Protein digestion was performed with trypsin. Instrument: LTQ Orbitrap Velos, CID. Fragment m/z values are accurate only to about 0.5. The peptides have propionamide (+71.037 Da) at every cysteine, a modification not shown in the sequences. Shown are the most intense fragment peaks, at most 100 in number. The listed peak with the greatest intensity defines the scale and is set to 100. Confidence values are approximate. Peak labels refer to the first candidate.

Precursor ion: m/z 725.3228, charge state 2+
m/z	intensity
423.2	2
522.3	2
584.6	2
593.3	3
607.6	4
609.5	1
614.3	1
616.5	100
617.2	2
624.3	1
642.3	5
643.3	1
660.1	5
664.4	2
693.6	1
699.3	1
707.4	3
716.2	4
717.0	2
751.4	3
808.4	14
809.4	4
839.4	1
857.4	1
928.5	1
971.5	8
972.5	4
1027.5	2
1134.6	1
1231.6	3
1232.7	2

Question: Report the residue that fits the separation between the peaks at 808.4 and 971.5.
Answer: Subtraction gives 163.1, which matches the residue mass of tyrosine (Y) (163.1).

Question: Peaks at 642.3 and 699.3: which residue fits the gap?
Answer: Measured gap 57.0 versus residue mass 57.0: a match to glycine (G).

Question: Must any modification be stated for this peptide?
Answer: Yes, the peptide bears oxidation on M11.

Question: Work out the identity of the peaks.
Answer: 522.3: y(4), 593.3: y(5) +A, 664.4: y(6) +A, 751.4: y(7) +S, 808.4: y(8) +G, 971.5: y(9) +Y, 1231.6: y(11) +PY, 616.5: y(11)++, 660.1: y(12)++ +S, 642.3: b(5), 699.3: b(6) +G, 857.4: b(8) +SA, 1027.5: b(10) +AV, 607.6: y(11)-H2O++, 624.3: b(5)-H2O, 839.4: b(8)-H2O, 643.3: b(5) 13C, 809.4: y(8) 13C, 972.5: y(9) 13C, 1232.7: y(11) 13C

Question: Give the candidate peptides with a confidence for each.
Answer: MSPYYGSAAVM(ox)EK
Probability: 99%

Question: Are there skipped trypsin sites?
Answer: Missed sites: 0.

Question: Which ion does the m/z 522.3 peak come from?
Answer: m/z 522.3, ion y(4), the last 4 residues (VMEK), charge 1+.

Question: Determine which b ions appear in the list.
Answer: b5, b6, b8 and b10.